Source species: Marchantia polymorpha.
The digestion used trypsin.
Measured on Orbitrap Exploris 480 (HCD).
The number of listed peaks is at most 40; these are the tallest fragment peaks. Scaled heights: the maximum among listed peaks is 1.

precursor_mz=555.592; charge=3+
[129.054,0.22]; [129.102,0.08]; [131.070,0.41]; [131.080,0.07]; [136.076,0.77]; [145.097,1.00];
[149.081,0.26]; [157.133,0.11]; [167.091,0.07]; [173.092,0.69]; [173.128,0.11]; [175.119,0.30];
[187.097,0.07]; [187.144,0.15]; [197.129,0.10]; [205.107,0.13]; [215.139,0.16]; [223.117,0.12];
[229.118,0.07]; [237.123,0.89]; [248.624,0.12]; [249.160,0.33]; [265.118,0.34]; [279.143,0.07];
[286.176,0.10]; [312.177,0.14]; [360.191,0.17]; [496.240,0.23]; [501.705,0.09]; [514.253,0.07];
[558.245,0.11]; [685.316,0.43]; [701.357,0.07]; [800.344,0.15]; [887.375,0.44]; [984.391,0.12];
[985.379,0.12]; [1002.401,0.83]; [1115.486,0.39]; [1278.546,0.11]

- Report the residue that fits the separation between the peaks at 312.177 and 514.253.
  The separation is 202.076, consistent with tryptophan (W) with oxidation at residue mass 202.074.

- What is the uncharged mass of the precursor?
  Result 1663.754 Da; calc: (m/z − 1.00728) × 3.

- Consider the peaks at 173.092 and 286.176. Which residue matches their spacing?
  That is a gap of 113.084, so it matches leucine or isoleucine (L/I) (residue mass 113.084).

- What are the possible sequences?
  1. TAITYIDSDGNW[+15.9949]HR | very likely, 90%

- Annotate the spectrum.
  y1 +R: 175.119
y2 +H: 312.177
y3 +W[+15.9949]: 514.253
y5 +GN: 685.316
y6 +D: 800.344
y7 +S: 887.375
y8 +D: 1002.401
y8++: 501.705
y9 +I: 1115.486
y9++: 558.245
y10 +Y: 1278.546
b2 +TA: 173.092
b3 +I: 286.176
y3-H2O: 496.240
y8-H2O: 984.391
y8-NH3: 985.379
a2: 145.097
int. IT-CO: 187.144
int. IT-H2O: 197.129
int. IT: 215.139
int. ID: 229.118
int. TY-CO: 237.123
int. TY: 265.118
imm(Y): 136.076

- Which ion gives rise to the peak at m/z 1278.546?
  For m/z 1278.546, the assignment is y10: the last 10 residues (YIDSDGNWHR), charge 1+.

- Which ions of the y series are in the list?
  y1, y2, y3, y5, y6, y7, y8, y9 and y10.